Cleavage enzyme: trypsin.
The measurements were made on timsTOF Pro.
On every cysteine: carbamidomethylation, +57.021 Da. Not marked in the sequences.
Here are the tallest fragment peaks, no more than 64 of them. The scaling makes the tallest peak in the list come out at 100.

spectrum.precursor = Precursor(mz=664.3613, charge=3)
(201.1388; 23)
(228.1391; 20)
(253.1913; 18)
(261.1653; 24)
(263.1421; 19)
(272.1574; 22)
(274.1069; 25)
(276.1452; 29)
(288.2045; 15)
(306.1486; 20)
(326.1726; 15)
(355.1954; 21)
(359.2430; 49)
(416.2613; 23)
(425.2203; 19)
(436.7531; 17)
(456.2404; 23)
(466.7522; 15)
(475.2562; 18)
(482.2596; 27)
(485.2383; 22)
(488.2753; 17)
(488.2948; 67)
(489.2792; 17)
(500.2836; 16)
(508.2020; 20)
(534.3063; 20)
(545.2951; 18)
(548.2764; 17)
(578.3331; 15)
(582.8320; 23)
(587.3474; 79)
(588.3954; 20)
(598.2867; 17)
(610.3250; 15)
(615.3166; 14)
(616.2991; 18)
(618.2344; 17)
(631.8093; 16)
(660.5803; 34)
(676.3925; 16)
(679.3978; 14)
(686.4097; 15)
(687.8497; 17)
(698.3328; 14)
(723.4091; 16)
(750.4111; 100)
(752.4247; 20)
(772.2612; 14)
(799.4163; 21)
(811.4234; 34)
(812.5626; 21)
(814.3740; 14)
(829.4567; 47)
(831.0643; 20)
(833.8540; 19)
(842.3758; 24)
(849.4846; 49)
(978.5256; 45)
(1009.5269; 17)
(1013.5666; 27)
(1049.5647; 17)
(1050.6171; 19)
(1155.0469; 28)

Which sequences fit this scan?
TITGTALGNLAEVYVEAIR (99%)

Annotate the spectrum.
y2	288.2045
b4-18	355.1954
y3	359.2430
b5-18	456.2404
y4	488.2753
b6	545.2951
y5	587.3474
y6	750.4111
b9-18	811.4234
b9	829.4567
y7	849.4846
y8	978.5256
b11	1013.5666
y9	1049.5647

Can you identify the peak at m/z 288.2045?
m/z 288.2045 is due to y2, that is, the last 2 residues (IR), charge 1+.